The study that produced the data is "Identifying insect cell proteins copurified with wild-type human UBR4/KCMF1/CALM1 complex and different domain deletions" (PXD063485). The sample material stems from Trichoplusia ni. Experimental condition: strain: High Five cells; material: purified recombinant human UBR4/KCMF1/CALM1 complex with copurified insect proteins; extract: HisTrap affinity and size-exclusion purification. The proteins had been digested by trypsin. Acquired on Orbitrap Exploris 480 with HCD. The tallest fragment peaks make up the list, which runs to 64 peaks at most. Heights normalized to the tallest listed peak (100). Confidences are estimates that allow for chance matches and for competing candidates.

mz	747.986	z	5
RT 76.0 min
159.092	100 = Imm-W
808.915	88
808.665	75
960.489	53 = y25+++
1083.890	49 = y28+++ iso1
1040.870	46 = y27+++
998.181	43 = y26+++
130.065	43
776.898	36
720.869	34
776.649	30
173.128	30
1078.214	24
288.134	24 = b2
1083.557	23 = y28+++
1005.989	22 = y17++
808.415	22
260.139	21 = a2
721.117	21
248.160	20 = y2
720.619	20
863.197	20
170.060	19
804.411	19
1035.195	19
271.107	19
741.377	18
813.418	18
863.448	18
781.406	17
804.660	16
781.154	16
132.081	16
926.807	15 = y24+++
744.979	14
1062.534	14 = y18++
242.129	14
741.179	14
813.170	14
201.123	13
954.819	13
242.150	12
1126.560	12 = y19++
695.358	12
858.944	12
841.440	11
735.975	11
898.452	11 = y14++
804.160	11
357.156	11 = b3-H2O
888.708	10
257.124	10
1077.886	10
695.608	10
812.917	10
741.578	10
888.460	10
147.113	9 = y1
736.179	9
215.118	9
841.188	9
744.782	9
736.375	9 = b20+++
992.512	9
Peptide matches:
* WTSLQQLTAERAVQLGSAHEVQRFHRDVDETK (90%)
Modified residues: none
Molecular formula: C161H255N51O52
Calculated monoisotopic mass: 3734.8877 Da
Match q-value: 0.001
Taxon: Trichoplusia ni
Observed mass: 3734.894 Da
Residues the ladder does not order: W1-T2, S3-L4, A9-V13, G16-A18, H19-E20, V21-E30